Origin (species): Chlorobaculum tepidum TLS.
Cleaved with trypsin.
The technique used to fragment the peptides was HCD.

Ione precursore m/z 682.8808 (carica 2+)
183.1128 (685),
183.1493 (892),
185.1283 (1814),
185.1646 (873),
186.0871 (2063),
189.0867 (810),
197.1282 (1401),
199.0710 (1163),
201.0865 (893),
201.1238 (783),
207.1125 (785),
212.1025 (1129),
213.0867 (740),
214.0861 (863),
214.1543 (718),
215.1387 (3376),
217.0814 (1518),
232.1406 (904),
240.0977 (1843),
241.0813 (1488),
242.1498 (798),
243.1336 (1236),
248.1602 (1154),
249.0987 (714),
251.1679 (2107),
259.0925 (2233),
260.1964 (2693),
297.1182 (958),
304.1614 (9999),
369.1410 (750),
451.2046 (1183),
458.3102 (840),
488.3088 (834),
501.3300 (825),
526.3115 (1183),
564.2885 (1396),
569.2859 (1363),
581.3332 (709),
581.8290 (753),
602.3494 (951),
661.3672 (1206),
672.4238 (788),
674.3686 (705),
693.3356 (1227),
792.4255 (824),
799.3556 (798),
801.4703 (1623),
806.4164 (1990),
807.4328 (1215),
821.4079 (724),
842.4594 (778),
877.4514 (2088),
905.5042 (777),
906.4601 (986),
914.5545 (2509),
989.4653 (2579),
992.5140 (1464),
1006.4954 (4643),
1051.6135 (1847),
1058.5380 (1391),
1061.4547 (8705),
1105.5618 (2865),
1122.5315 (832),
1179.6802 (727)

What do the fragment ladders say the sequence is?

From precursor m/z 682.8808 and charge 2+, the neutral mass comes to 1363.747 Da.

From the C-terminus, the y series, with water plus one proton (19.018) as its origin:
y2 260.1964: +241.1786 = perhaps K + L/I (order unknown)
y4 488.3088: +228.1124 = perhaps D + L/I, or E + V, or M + P (order unknown)
y6 672.4238: +184.1150 = perhaps A + L/I (order unknown)
y7 801.4703: +129.0465 = E
y8 914.5545: +113.0842 = L/I
y9 1051.6135: +137.0590 = H
y10 1179.6802: +128.0667 = Q
From the final y ion to the whole peptide (MH+): 185.07 = perhaps A + N, or G + Q (order unknown)

b ladder (N-terminus first), start = proton (1.007):
b2 186.0871: +185.0798 = perhaps A + N, or G + Q (order unknown)
b4 451.2046: +265.1175 = perhaps H + Q (order unknown)
b5 564.2885: +113.0839 = L/I
b6 693.3356: +129.0471 = E
b7 806.4164: +113.0808 = L/I
b8 877.4514: +71.0350 = A
b9 1006.4954: +129.0440 = E
b10 1105.5618: +99.0664 = V
The whole peptide (MH+ - H2O) lies 241.18 above the last b ion, matching perhaps K + L/I (order unknown)

Together the steps give <185.0798>QHLELAEV<241.1786>, with each open stretch written as its mass. Mass does not tell L from I, so L stands for either.

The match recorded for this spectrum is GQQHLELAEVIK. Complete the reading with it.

- GQ: calculated 185.080, observed 185.0798
- IK: calculated 241.179, observed 241.1786
The whole peptide comes to 1363.746 Da, against 1363.747 measured.

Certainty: 99%
Fragment ions: 186.0871: b2, 260.1964: y2, 297.1182: b3-17, 451.2046: b4, 488.3088: y4, 526.3115: y9^2+, 564.2885: b5, 581.3332: y10-18^2+, 581.8290: y10-17^2+, 672.4238: y6, 674.3686: precursor-17^2+, 693.3356: b6, 801.4703: y7, 806.4164: b7, 877.4514: b8, 914.5545: y8, 989.4653: b9-17, 1006.4954: b9, 1051.6135: y9, 1105.5618: b10, 1179.6802: y10